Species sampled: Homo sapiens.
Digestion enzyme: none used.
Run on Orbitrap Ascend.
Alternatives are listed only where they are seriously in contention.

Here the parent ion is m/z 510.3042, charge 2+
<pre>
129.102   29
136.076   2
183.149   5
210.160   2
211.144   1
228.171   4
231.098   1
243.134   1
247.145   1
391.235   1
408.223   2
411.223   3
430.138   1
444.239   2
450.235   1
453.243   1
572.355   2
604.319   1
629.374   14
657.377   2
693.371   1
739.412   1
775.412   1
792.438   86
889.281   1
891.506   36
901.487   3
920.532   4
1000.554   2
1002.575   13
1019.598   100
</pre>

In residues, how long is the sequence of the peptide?
The peptide is 9 residues long.

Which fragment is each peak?
572.355 y5; 629.374 y6; 792.438 y7; 891.506 y8; 228.171 b2; 391.235 b3; 775.412 y7-NH3; 210.160 b2-H2O; 211.144 b2-NH3; 657.377 b6-H2O; 1019.598 parent; 136.076 immonium Y

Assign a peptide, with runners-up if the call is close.
KVYGNIRAV, probability 0.99

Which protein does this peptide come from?
RNA-binding protein PNO1 (PNO1, Q9NRX1), residues 236 to 244.

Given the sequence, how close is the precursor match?
We calculate m/z 510.3035, so the error is +1.5 ppm.

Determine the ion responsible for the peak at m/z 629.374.
For m/z 629.374, the assignment is y6: the last 6 residues (GNIRAV), charge 1+.